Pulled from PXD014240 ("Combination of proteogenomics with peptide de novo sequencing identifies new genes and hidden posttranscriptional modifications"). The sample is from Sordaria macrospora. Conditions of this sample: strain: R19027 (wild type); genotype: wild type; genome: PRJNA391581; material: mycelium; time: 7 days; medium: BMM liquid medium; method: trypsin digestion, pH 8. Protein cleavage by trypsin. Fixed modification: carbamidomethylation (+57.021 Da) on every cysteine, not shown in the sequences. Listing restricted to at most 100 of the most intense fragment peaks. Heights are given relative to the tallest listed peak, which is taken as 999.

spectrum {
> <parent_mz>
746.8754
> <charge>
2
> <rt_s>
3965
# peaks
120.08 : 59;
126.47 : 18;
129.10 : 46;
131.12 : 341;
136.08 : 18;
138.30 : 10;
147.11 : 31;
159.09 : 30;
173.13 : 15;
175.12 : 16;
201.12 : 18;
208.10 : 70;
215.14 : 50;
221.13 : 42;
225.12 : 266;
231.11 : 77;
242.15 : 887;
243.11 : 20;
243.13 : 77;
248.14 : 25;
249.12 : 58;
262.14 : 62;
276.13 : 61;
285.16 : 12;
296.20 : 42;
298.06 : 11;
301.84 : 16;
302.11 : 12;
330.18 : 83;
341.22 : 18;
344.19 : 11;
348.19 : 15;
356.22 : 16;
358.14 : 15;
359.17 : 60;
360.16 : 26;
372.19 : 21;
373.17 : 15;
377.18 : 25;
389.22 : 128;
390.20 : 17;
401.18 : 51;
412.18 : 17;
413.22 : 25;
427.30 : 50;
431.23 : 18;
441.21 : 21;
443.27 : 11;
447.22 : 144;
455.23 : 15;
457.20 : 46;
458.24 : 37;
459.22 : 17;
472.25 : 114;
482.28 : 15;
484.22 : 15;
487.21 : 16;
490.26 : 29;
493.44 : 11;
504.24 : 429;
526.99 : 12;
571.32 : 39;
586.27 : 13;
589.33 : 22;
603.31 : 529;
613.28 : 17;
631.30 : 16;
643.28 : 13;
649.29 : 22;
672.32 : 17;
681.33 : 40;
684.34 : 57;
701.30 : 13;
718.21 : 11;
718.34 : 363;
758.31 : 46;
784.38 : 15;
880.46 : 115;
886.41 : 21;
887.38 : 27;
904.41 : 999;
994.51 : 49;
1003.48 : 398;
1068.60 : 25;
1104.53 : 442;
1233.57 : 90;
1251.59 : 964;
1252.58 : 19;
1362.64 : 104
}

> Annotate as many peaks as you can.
{"120.08": "immonium F", "129.10": "y1-H2O", "147.11": "y1", "159.09": "immonium W", "173.13": "int TV-CO", "201.12": "int TV", "221.13": "int FT-CO", "225.12": "b2-NH3", "231.11": "int FT-H2O", "242.15": "b2", "243.11": "int GGQ", "248.14": "int QF-CO", "249.12": "int FT", "262.14": "y2", "276.13": "int QF", "302.11": "int WD", "330.18": "int FTV-H2O", "348.19": "int FTV", "358.14": "int GGQD", "359.17": "int QFT-H2O", "372.19": "b3-NH3", "373.17": "y3-NH3", "377.18": "int QFT", "389.22": "b3", "390.20": "y3", "401.18": "int VWD", "447.22": "y4", "472.25": "b4-H2O", "487.21": "y5-NH3", "490.26": "b4", "504.24": "y5", "571.32": "b5-H2O", "589.33": "b5", "603.31": "y6", "681.33": "y12-H2O²⁺", "718.34": "y7", "886.41": "y8-H2O", "887.38": "y8-NH3", "904.41": "y8", "1003.48": "y9", "1104.53": "y10", "1251.59": "y11"}

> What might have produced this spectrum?
IQFTVWDVGGQDK
Probability correct: 99%

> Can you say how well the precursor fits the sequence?
We calculate m/z 746.8752, so the error is +0.3 ppm.

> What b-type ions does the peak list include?
b2, b3, b4 and b5.

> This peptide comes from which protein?
ADP-ribosylation factor (SMACR_01609, A0A8S9A3R3), residues 64 to 76.